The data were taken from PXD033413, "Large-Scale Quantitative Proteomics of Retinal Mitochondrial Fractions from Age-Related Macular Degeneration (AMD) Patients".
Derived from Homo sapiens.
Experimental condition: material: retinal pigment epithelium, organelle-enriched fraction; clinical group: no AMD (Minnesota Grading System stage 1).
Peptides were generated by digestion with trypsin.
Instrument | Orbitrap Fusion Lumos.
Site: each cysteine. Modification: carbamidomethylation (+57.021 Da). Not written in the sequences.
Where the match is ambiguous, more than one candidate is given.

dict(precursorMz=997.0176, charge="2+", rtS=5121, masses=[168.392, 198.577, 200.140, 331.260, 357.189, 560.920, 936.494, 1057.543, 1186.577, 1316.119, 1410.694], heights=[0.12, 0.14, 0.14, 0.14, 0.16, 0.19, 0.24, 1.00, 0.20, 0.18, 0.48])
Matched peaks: 1057.54 -> y10, 1186.58 -> y11, 1410.69 -> y13, 357.19 -> b3, 936.49 -> b8
Top candidate: AVWLISHEPGTPLCGTVR - 60%
Observed mass: 1992.021 Da